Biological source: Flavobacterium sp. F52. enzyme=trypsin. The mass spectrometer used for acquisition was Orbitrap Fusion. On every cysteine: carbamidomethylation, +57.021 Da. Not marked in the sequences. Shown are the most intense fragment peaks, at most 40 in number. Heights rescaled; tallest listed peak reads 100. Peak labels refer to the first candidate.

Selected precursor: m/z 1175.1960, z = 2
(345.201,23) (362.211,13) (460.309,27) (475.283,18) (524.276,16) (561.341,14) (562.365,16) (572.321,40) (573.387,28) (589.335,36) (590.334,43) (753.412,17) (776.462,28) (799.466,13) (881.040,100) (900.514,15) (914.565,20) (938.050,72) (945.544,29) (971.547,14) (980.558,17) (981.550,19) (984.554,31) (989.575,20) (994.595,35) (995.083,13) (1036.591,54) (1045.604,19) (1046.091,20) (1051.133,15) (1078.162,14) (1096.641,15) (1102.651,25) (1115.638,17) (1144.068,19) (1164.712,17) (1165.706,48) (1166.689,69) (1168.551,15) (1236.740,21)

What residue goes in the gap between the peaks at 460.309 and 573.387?
Gap of 113.078 observed, consistent with residue mass 113.084 for leucine or isoleucine (L/I).

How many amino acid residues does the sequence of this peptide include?
The peptide is 21 residues long.

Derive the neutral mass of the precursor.
With 1.00728 as the proton mass, (m/z − 1.00728) × 2 = 2348.377 Da.

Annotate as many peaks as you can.
460.309 y4
573.387 y5
914.565 y8
1164.712 y10
881.040 y16 2+
938.050 y17 2+
994.595 y18 2+
1051.133 y19 2+
362.211 b3
475.283 b4
589.335 b5
799.466 b7
900.514 b8
945.544 b17 2+
1045.604 b19 2+
984.554 b9-NH3
1096.641 b10-H2O
980.558 b18-NH3 2+
1036.591 b19-H2O 2+
561.341 a5
1166.689 p-NH3 2+

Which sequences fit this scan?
{"FTILNPLTTIAHINNILSIIK": "almost certain, 99%"}

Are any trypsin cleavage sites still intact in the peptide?
No site was missed.